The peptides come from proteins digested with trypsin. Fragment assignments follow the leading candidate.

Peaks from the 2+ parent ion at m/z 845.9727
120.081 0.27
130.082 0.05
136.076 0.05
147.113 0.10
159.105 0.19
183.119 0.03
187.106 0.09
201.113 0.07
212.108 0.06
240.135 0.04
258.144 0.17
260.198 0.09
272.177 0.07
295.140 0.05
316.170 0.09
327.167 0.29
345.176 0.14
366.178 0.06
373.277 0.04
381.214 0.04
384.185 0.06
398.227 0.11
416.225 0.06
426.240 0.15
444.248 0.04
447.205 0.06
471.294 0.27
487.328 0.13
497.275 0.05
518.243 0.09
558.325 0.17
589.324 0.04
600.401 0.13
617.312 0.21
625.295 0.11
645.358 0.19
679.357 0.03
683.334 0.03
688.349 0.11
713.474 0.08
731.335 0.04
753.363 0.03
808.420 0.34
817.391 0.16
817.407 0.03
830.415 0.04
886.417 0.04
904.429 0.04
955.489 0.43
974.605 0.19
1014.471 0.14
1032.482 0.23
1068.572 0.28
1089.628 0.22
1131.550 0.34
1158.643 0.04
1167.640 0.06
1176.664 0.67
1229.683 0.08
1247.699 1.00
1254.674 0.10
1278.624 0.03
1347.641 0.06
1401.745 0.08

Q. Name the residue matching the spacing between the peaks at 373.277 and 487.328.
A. Observed difference: 114.051. Matching residue: asparagine (N). Residue mass: 114.043.

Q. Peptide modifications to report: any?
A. Nope.

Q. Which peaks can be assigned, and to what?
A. y1 +K (147.113), y2 +L (260.198), y3 +L (373.277), y4 +N (487.328), y5 +L (600.401), y8 +FNL (974.605), y9 +D (1089.628), y10 +S (1176.664), y11 +A (1247.699), b3 +SGI (258.144), b4 +S (345.176), b5 +V (444.248), y10-H2O (1158.643), y11-H2O (1229.683), b3-H2O (240.135), b4-H2O (327.167), b5-H2O (426.240), b6-H2O (497.275), int(SV) (187.106), imm(F) (120.081)

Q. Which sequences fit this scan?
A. SGISVASDFNLLNLLK
Posterior probability: 99%
Another precursor seems to contribute: WIM(ox)AVAESQVFSVLFYSSPNLK, 3+, precursor 844.77. Ions: b3 (447.205), y4 (471.294), b4 (518.243), y5 (558.325), b5 (617.312), y6 (645.358), b6 (688.349), y7 (808.420), b7 (817.391), y8 (955.489), b9 (1032.482), y9 (1068.572), b10 (1131.550), y10 (1167.640), y11 (1254.674), b11 (1278.624), y12 (1401.745)